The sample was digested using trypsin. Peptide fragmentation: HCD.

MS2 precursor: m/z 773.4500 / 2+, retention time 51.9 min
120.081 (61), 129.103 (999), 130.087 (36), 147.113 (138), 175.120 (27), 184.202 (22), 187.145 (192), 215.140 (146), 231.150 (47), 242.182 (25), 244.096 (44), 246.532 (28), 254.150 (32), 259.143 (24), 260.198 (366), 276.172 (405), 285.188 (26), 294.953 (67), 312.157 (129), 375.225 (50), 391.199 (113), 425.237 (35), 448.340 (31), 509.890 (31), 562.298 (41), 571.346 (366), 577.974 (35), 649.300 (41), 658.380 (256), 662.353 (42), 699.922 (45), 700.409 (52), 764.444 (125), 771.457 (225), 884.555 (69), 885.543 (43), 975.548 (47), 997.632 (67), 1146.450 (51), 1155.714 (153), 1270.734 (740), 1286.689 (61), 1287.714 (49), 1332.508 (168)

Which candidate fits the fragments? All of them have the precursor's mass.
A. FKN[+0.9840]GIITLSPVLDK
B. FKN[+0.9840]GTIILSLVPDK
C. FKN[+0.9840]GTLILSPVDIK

It is C, FKN[+0.9840]GTLILSPVDIK. Count of matched b and y ions: 12 for A, 14 for B and 16 for C.

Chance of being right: 0.99
Fragment assignments:
| m/z | ion |
|---|---|
| 120.081 | imm. F |
| 129.103 | y1-H2O |
| 130.087 | y1-NH3 |
| 147.113 | y1 |
| 187.145 | int. TL-CO |
| 215.140 | int. TL |
| 259.143 | b2-NH3 |
| 260.198 | y2 |
| 276.172 | b2 |
| 312.157 | int. PVD |
| 375.225 | y3 |
| 391.199 | b3 |
| 571.346 | y5 |
| 658.380 | y6 |
| 662.353 | b6 |
| 699.922 | y13^2 |
| 764.444 | precursor-H2O^2 |
| 771.457 | y7 |
| 884.555 | y8 |
| 975.548 | b9 |
| 997.632 | y9 |
| 1155.714 | y11 |
| 1270.734 | y12 |
| 1286.689 | b12 |